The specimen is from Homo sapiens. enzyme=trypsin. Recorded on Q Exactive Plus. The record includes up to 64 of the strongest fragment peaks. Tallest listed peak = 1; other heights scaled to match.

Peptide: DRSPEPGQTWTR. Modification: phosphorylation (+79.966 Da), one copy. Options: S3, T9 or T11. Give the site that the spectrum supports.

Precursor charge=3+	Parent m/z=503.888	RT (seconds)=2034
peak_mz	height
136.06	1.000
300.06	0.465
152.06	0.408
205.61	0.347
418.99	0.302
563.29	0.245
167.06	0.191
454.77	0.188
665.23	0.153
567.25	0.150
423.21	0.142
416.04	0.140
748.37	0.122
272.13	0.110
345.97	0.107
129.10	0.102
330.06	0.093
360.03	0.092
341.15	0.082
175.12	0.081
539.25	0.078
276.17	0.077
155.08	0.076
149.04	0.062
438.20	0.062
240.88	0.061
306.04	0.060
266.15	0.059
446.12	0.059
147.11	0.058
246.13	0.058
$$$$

site: S3 | peptide: DRS[Phospho]PEPGQTWTR. A modification at S3 accounts for y7^2 at 423.21, y4 at 563.29 and b5 at 665.23, whereas one at T9 does not. S3 fits y7^2 at 423.21, y4 at 563.29 and b5 at 665.23; the alternative, T11, fails to.

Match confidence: 0.99
Ion assignments:
| m/z | ion |
|---|---|
| 175.12 | y1 +R |
| 276.17 | y2 +T |
| 563.29 | y4 +TW |
| 748.37 | y6 +GQ |
| 423.21 | y7^2 +P |
| 272.13 | b2 +DR |
| 665.23 | b5 +S[Phospho]PE |
| 341.15 | b3-H3PO4 |
| 567.25 | b5-H3PO4 |